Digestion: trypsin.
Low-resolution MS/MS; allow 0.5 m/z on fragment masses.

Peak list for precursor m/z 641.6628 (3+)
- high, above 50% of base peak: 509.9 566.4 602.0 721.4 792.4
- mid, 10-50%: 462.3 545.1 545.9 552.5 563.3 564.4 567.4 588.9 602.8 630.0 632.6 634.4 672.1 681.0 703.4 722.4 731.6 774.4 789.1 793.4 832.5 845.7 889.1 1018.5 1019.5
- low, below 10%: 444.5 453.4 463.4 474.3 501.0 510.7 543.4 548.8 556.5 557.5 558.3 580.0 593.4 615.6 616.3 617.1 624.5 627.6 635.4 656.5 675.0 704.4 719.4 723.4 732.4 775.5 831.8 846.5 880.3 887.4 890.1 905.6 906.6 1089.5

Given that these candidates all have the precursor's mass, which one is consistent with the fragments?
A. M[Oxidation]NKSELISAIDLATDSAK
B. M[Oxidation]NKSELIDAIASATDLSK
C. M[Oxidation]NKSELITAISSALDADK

M[Oxidation]NKSELIDAIASATDLSK, labeled B. For the b and y ions, the match counts are 8 for A, 23 for B and 8 for C.

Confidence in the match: high
Fragment matches: 453.4: y9^2, 462.3: y4, 463.4: y4 iso1, 474.3: b8^2, 509.9: b9^2, 557.5: b10-18^2, 563.3: y5, 564.4: y5 iso1, 566.4: b10^2, 602.0: b11^2, 634.4: y6, 635.4: y6 iso1, 672.1: b13-18^2, 681.0: b13^2, 703.4: y7-18, 719.4: b6, 721.4: y7, 722.4: y7 iso1, 731.6: b14^2, 774.4: y8-18, 775.5: y8-18 iso1, 789.1: b15^2, 792.4: y8, 793.4: y8 iso1, 832.5: b7, 845.7: b16^2, 889.1: b17^2, 905.6: y9, 906.6: y9 iso1, 1018.5: b9, 1019.5: b9 iso1